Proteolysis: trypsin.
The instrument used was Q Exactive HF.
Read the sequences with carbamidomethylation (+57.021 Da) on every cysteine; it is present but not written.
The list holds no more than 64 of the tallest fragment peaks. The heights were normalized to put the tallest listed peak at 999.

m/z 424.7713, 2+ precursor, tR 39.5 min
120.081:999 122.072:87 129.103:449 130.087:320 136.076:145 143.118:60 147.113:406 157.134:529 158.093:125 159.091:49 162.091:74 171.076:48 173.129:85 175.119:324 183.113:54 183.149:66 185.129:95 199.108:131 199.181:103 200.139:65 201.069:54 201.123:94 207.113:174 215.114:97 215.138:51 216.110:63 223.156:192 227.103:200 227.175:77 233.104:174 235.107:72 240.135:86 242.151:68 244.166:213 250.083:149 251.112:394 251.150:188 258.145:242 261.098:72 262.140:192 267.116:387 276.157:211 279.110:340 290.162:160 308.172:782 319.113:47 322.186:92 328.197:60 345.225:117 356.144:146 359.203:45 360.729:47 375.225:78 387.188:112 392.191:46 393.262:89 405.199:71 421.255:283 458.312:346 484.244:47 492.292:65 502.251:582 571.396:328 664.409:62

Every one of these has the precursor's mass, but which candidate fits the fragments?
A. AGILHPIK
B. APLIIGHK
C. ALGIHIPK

Result: C, ALGIHIPK.

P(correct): 95%
Ion assignments: 147.113 is y1 +K, 244.166 is y2 +P, 664.409 is y6, 185.129 is b2 +AL, 242.151 is b3 +G, 492.292 is b5 +IH, 129.103 is y1-H2O, 130.087 is y1-NH3, 157.134 is a2